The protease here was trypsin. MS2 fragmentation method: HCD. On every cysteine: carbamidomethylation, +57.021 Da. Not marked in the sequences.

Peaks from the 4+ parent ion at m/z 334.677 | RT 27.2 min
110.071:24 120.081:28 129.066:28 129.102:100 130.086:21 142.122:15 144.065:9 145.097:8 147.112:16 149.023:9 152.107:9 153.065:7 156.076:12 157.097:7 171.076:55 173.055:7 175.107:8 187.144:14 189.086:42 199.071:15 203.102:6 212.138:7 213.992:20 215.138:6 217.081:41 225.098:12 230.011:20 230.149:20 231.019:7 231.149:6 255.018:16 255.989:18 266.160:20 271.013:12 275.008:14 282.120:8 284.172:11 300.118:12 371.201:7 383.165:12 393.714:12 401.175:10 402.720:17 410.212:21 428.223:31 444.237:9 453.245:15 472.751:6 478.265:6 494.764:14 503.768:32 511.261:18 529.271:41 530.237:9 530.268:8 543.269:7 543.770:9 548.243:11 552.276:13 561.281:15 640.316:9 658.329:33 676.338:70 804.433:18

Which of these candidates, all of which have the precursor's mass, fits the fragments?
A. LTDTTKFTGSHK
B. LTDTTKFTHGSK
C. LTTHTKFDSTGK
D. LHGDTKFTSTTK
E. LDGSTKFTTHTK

A: LTDTTKFTGSHK. Matching the b and y ions to the spectrum gives 12 for A, 10 for B, 5 for C, 3 for D and 1 for E.

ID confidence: very strong
Fragment matches: 129.102 -> y1-H2O, 676.338 -> y6, 189.086 -> internal TD-CO, 529.271 -> y5, 217.081 -> internal TD, 658.329 -> y6-H2O, 503.768 -> y9(2+), 428.223 -> y4, 120.081 -> Imm-F, 110.071 -> Imm-H, 130.086 -> y1-NH3, 410.212 -> y4-H2O, 266.160 -> y2-H2O, 230.149 -> internal TK, 511.261 -> y5-H2O, 804.433 -> y7, 402.720 -> y7(2+), 147.112 -> y1, 453.245 -> y8(2+), 561.281 -> y10(2+), 199.071 -> internal TD-H2O, 494.764 -> y9-H2O(2+), 187.144 -> a2, 552.276 -> y10-H2O(2+), 225.098 -> internal SH, 383.165 -> internal TGSH, 393.714 -> y7-H2O(2+), 284.172 -> y2, 444.237 -> y8-H2O(2+), 175.107 -> internal TT-CO, 282.120 -> internal GSH, 212.138 -> internal TK-H2O, 371.201 -> y3, 215.138 -> b2, 478.265 -> internal TTKF, 203.102 -> internal TT